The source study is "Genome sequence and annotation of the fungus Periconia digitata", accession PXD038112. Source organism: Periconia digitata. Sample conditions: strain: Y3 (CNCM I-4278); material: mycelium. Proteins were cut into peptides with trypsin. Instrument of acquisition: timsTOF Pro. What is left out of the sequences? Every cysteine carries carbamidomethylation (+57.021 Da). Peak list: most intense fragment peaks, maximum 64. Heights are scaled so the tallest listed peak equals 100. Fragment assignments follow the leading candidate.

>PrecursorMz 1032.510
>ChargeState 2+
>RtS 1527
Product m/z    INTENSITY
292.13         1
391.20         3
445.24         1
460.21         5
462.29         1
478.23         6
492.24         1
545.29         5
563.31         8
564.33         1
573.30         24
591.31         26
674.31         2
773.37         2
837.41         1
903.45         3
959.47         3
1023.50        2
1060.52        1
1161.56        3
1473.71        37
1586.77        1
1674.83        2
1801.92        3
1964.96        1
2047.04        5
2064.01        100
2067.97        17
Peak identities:
674.31,y6
773.37,y7 +V
959.47,y9 +SV
1060.52,y10 +T
1161.56,y11 +T
1473.71,y14 +PQS
1586.77,y15 +I
837.41,y16²⁺ +S
1801.92,y17 +Q
1964.96,y18 +Y
391.20,b3 +VYQ
478.23,b4 +S
591.31,b5 +I
903.45,b8 +PQS
460.21,b4-H2O
573.30,b5-H2O
1023.50,p-H2O²⁺
2064.01,p
292.13,internal-YQ
492.24,internal-YQSI
Candidates:
  VYQSIPQSTTSVVEDGTPR	99%
Molecular formula: C88H142N24O33
Calculated monoisotopic mass: 2063.0171 Da
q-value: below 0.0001
Species: Periconia digitata
Precursor neutral mass: 2063.005 Da